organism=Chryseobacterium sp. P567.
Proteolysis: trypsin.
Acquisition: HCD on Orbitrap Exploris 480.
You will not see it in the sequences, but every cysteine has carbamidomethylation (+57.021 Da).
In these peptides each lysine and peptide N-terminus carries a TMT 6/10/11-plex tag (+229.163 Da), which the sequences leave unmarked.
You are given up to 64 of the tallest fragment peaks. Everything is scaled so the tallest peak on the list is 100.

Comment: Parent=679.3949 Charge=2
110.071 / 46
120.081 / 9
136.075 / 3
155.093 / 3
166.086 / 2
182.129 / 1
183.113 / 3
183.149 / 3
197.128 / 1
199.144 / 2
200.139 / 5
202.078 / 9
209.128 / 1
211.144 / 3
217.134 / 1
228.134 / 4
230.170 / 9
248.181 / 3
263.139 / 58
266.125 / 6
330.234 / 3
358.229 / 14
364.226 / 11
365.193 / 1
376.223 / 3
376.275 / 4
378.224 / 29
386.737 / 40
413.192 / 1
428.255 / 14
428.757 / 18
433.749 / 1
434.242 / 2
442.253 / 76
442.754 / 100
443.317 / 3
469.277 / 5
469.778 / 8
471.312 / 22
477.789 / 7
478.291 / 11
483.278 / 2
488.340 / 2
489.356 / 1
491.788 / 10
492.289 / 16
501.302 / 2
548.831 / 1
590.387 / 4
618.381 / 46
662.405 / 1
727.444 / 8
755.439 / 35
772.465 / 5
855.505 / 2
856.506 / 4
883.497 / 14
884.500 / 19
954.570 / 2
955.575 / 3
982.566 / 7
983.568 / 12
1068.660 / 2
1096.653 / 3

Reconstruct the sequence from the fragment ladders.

With a charge of 2+, the precursor at m/z 679.3949 amounts to 1356.775 Da as a neutral molecule.

y series read C-terminus first; origin at water plus a proton (19.018):
y1 166.086: +147.068 = F
y2 263.139: +97.053 = P
y3 376.223: +113.084 = L/I
End of the y ladder to MH+: 981.56 = a gap that this step does not resolve

b ladder, starting at 1.007 for a proton, read from the N-terminus:
b1 358.229: +357.222 = Q with the terminal +229.16
b2 471.312: +113.083 = L/I
b3 618.381: +147.069 = F
b4 755.439: +137.058 = H
b5 883.497: +128.058 = Q
b6 982.566: +99.069 = V
Delta (MH+ - H2O - last b): 357.21 = a gap that this step does not resolve

The matching peptide is QIFHQVLPF; 1356.776 Da is its calculated mass. The masses do not tell L from I, so that choice is not read from the ladders.

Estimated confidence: confident
Peak annotations:
- b5²⁺, 442.25
- y2, 263.14
- b3, 618.38
- imm. H, 110.07
- b4, 755.44
- b4²⁺, 378.22
- b2, 471.31
- b5, 883.50
- b1, 358.23
- b6²⁺, 491.79
- imm. F, 120.08
- intact tag, 230.17
- a4, 727.44
- b6, 982.57
- internal HQ, 266.13
- internal QV-CO, 200.14
- a3, 590.39
- internal QV, 228.13
- y3, 376.22
- a2, 443.32
- internal LP-CO, 183.15
- a1, 330.23
- internal LP, 211.14
- b6-NH3²⁺, 483.28
- a5, 855.51
- a6, 954.57
- y1, 166.09
- internal HQV, 365.19
- internal FHQ, 413.19